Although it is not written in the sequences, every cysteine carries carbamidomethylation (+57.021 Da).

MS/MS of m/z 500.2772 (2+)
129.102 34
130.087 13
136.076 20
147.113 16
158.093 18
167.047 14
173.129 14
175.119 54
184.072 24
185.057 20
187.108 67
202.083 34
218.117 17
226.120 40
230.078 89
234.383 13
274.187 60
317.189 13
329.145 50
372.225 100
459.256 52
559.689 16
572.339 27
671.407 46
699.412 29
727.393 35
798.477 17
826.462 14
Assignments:
| m/z | ion |
|---|---|
| 129.102 | y1-H2O |
| 130.087 | y1-NH3 |
| 147.113 | y1 |
| 202.083 | a2 |
| 226.120 | int PQ |
| 230.078 | b2 |
| 329.145 | b3 |
| 372.225 | y3 |
| 459.256 | y4 |
| 572.339 | y5 |
| 671.407 | y6 |
Matches:
  NDVVISPQK 0.99
Modifications: none
Calculated mass: 998.5397 Da
Precursor mass error: +0.2 ppm
Matched intensity: 53%
Backbone bonds with an ion: 6 of 8
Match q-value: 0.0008
Taxon: Aspergillus fumigatus
Order not fixed by the main ion series: N1-D2, P7-Q8

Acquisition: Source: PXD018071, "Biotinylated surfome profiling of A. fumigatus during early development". This sample is of Aspergillus fumigatus CEA10 origin. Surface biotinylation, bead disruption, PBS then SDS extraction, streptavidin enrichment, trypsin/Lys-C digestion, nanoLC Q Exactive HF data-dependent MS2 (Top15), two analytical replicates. Digestion protease: trypsin. Instrument = Q Exactive HF.